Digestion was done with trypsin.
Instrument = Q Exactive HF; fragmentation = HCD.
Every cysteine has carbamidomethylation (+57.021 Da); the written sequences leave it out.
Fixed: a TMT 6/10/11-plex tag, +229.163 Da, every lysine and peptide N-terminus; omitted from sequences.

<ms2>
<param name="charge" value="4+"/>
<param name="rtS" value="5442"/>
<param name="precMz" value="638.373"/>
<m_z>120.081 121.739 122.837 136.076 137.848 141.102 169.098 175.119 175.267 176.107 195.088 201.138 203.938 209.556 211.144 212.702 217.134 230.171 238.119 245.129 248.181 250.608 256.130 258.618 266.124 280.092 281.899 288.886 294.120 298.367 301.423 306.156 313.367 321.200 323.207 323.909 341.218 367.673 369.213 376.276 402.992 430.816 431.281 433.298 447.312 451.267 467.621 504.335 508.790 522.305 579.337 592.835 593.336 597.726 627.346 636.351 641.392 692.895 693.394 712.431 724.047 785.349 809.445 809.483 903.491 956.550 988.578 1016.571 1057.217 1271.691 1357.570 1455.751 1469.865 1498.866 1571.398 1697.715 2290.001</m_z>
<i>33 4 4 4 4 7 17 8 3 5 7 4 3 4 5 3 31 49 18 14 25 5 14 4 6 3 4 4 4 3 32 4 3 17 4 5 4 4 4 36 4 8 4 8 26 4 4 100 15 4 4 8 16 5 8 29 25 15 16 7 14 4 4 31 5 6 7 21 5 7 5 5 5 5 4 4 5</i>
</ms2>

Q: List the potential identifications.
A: SRPEGFLPASLLPFPAHGAK (99%)

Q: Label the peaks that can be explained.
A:
| m/z | ion |
|---|---|
| 504.335 | y3 |
| 230.171 | intact tag |
| 376.276 | y1 |
| 120.081 | F immonium |
| 217.134 | internal-PF-CO |
| 809.483 | y6 |
| 636.351 | b10 2+ |
| 447.312 | y2 |
| 641.392 | y4 |
| 1016.571 | b7 |
| 238.119 | internal-PAS-H2O |
| 321.200 | y4 2+ |
| 169.098 | internal-PA |
| 693.394 | y18 3+ |
| 508.790 | b7 2+ |
| 692.895 | b11 2+ |
| 245.129 | internal-PF |
| 256.130 | internal-PAS |
| 627.346 | b10-H2O 2+ |
| 592.835 | b9 2+ |
| 988.578 | a7 |
| 712.431 | y5 |
| 1271.691 | b10 |
| 141.102 | internal-PA-CO |
| 195.088 | internal-HG |
| 266.124 | internal-AHG |
| 956.550 | y7 |
| 903.491 | b6 |
| 211.144 | internal-LP |
| 306.156 | internal-PAH |
| 369.213 | internal-LPAS |